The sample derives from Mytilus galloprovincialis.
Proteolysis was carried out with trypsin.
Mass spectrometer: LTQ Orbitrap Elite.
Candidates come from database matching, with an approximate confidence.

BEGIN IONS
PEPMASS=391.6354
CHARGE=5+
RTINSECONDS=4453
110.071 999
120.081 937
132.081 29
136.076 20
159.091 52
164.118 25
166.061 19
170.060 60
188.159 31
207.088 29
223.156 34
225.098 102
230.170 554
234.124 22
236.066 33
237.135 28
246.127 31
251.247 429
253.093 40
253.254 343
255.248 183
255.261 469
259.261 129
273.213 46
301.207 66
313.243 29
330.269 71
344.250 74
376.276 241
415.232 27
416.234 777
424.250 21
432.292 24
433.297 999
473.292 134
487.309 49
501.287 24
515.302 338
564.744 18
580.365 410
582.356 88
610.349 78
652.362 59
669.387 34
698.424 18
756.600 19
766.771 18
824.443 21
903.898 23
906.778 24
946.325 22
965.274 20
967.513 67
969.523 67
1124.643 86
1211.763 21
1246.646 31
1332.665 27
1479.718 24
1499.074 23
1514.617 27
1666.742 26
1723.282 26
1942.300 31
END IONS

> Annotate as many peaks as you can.
376.276 is y(1), 433.297 is y(2), 580.365 is y(3), 301.207 is b(1), 416.234 is b(2), 515.302 is b(3), 652.362 is b(4), 1124.643 is b(6), 273.213 is a(1), 487.309 is a(3), 225.098 is int DH-CO, 237.135 is int VH, 253.093 is int DH, 473.292 is int K(+229.16)D, 610.349 is int HK(+229.16)D, 110.071 is immonium H, 120.081 is immonium F, 230.170 is whole tag

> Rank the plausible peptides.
{"(+229.16)-ADVHK(+229.16)DHIFGK(+229.16)": "near certain, 99%"}

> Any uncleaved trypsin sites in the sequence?
Yes: after K5 (1 in all).

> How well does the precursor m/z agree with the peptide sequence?
+0.1 ppm, based on a calculated m/z of 391.6354.

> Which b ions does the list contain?
b1, b2, b3, b4 and b6.

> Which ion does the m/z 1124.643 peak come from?
m/z 1124.643 is due to b(6), that is, the first 6 residues (ADVHKD), charge 1+.